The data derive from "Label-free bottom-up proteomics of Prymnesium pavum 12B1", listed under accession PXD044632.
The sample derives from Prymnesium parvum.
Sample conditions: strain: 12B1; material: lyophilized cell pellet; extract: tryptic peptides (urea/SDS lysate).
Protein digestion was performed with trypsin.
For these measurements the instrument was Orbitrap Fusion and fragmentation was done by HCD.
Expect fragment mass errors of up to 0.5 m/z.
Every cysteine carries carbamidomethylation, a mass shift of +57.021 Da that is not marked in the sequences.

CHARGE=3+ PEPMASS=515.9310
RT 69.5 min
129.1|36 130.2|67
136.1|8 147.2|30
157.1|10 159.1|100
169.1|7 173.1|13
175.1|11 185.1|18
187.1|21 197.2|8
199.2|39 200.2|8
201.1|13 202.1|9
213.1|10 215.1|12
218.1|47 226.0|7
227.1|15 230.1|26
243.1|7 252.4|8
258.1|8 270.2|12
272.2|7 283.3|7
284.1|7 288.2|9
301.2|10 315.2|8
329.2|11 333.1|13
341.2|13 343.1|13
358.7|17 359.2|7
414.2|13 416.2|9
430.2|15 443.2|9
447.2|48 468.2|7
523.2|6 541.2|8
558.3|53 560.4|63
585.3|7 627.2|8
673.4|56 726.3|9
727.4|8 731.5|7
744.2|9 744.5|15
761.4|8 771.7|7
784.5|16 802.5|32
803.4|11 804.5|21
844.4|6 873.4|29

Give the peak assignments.
- y1 +K, 147.2
- y2 +A, 218.1
- y3 +D, 333.1
- y4 +N, 447.2
- y5 +I, 560.4
- y6 +L, 673.4
- y7 +E, 802.5
- b2 +KT, 230.1
- b3 +V, 329.2
- b4 +N, 443.2
- b5 +D, 558.3
- b6 +W, 744.5
- b7 +E, 873.4
- y1-H2O, 129.1
- y1-NH3, 130.2
- y2-NH3, 201.1
- y3-H2O, 315.2
- y4-NH3, 430.2
- y7-H2O, 784.5
- b2-NH3, 213.1
- a3, 301.2
- imm(W), 159.1
- y7 iso1, 803.4

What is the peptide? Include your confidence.
1. KTVNDWELINDAK [very strong, 99%]

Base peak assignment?
The identity of the m/z 159.1 peak is imm(W): the immonium ion of tryptophan.

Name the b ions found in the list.
b2, b3, b4, b5, b6 and b7.